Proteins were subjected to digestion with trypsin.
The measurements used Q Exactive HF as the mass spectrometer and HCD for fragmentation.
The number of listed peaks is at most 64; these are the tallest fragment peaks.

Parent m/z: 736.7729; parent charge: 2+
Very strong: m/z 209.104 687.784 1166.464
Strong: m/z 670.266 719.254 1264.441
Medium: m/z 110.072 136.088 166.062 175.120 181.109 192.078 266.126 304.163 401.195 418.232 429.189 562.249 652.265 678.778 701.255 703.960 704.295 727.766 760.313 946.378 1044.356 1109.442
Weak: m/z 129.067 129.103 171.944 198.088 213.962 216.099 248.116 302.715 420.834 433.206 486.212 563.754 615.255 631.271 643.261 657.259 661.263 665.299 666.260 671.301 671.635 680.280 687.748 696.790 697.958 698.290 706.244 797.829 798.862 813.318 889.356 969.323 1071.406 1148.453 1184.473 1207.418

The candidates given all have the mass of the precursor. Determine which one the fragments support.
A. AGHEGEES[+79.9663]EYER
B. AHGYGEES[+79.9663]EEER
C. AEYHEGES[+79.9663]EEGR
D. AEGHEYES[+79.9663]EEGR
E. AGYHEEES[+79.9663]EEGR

B. Matches (b and y ions) = 6 for A, 13 for B, 2 for C, 2 for D and 5 for E.

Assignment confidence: 99%
Peak labels: {"immonium H": 110.072, "y_1+": 175.120, "a_2+": 181.109, "b_2+": 209.104, "b_3-H2O+": 248.116, "b_3+": 266.126, "y_2+": 304.163, "a_4+": 401.195, "b_4+": 429.189, "y_3+": 433.206, "b_5+": 486.212, "y_4+": 562.249, "b_6+": 615.255, "y_5-H3PO4+": 631.271, "y_11-H3PO4++": 652.265, "p-H3PO4++": 687.784, "y_11++": 701.255, "p-H2O++": 727.766, "y_6-H3PO4+": 760.313, "b_8-H3PO4+": 813.318, "y_7-H3PO4+": 889.356, "y_8-H3PO4+": 946.378, "y_7-H2O+": 969.323, "y_8+": 1044.356, "b_10-H3PO4+": 1071.406, "y_9-H3PO4+": 1109.442, "y_10-H3PO4+": 1166.464, "y_9+": 1207.418, "y_10+": 1264.441}